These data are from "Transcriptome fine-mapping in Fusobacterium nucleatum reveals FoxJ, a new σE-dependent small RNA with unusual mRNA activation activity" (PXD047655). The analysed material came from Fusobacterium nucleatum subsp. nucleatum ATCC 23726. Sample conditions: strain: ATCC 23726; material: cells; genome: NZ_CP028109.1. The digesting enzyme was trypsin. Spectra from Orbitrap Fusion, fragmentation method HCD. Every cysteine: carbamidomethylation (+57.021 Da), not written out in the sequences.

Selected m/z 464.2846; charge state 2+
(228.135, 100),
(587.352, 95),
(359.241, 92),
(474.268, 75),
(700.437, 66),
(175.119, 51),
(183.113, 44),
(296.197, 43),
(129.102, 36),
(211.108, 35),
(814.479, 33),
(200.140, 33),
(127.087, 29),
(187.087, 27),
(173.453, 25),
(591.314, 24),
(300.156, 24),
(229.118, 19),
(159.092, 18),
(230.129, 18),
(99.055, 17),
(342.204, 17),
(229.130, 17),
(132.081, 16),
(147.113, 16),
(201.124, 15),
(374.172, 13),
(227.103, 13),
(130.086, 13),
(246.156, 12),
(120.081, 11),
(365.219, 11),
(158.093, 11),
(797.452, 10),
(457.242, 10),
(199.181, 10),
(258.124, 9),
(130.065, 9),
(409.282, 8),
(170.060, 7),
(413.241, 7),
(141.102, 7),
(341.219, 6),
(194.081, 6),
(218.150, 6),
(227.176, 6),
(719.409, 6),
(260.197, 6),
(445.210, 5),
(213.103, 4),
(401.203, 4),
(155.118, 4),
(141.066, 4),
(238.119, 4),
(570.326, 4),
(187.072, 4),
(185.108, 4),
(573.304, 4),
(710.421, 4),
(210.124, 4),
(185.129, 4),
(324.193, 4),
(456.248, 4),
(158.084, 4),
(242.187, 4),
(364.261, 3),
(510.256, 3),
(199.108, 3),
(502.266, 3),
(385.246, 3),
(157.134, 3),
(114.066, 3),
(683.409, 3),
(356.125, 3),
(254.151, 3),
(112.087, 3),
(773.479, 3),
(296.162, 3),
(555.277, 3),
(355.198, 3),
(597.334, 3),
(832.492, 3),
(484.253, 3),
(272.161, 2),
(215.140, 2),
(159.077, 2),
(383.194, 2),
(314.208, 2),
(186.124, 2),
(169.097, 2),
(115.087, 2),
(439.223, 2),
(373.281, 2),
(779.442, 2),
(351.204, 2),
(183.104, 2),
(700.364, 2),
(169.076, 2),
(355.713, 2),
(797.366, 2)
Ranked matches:
1) LNILDLAR (98%)
PTMs: none
Chemical formula: C41H74N12O12
Precursor mass error: -0.3 ppm
Cleavages seen: 7 of 7
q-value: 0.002
From protein: Mg2+ transporter-C family protein (HMPREF0397_0369, D5RAY4)
Protein's organism: Fusobacterium nucleatum
Precursor neutral mass: 926.555 Da
Annotation: 112.087 (R-NH3 immonium); 157.134 (LA-CO internal); 158.093 (y1-NH3); 175.119 (y1); 185.129 (LA internal); 199.181 (IL-CO internal); 200.140 (a2); 201.124 (LD-CO internal); 210.124 (b2-H2O); 211.108 (b2-NH3); 227.176 (IL internal); 228.135 (b2); 229.118 (LD internal); 229.130 (y2-NH3); 246.156 (y2); 300.156 (DLA internal); 324.193 (b3-NH3); 341.219 (b3); 342.204 (ILD internal); 359.241 (y3); 413.241 (LDLA internal); 456.248 (NILD internal); 457.242 (y4-NH3); 474.268 (y4); 570.326 (y5-NH3); 587.352 (y5); 683.409 (y6-NH3); 700.437 (y6); 797.452 (y7-NH3); 814.479 (y7)
Further peaks fit a co-eluting peptide: AWADLLKPEFAK, charge 3, m/z 463.59; its peaks: 147.113 (y1); 218.150 (y2); 258.124 (b2); 365.219 (y3); 591.314 (y5); 719.409 (y6); 832.492 (y7)